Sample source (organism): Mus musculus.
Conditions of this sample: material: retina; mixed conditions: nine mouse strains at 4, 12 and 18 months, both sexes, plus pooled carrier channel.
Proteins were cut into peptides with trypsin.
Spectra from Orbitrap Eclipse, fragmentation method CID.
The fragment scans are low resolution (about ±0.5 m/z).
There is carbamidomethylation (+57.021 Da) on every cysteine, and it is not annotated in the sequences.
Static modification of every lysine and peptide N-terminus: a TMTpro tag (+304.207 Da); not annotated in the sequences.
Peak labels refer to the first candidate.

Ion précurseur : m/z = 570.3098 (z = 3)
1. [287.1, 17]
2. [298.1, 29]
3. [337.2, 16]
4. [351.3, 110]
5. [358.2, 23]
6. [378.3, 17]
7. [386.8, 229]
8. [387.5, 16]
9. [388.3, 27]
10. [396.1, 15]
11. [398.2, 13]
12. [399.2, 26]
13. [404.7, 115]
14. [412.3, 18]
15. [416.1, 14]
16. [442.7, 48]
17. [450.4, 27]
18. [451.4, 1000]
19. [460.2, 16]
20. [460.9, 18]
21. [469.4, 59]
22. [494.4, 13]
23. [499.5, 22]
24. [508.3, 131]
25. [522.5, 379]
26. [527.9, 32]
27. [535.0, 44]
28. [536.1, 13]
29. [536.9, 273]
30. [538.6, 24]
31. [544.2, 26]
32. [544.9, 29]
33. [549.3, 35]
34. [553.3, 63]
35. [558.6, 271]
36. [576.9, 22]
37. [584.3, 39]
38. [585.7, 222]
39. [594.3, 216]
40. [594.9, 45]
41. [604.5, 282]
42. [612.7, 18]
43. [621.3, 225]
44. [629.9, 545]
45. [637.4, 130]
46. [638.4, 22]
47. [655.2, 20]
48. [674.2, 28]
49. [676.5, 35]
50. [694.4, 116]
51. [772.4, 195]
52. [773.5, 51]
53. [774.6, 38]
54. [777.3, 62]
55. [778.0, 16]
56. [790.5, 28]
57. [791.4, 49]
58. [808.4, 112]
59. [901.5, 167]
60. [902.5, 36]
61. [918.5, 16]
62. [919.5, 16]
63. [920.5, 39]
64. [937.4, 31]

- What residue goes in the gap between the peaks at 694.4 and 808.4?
  A gap of 114.0 fits asparagine (N), residue mass 114.0.

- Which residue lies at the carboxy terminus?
  That is lysine (K).

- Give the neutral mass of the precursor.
  1707.908 Da, i.e. (m/z − 1.00728) × 3.

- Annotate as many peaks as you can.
  451.4  y1+ or b6++
629.9  b10++
522.5  y2+
604.5  b3+
536.9  b8++
386.8  b5++
594.3  b9++
772.4  b5+
901.5  b6+
508.3  b7++
637.4  y3+
694.4  y4+
404.7  y5++
808.4  y5+
351.3  b4++
553.3  y8++
469.4  y6++
773.5  b5+ 13C
902.5  b6+ 13C
676.5  y4-H2O+
937.4  y6+
638.4  y3+ 13C

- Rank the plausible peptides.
  ANNPAENGDAK, probability 0.99

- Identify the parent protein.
  Non-histone chromosomal protein HMG-17 (Hmgn2, P09602), residues 66 to 76 (other genes whose proteins hold it: 1).

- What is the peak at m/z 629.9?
  The identity of the m/z 629.9 peak is b10++: the first 10 residues (ANNPAENGDA), charge 2+.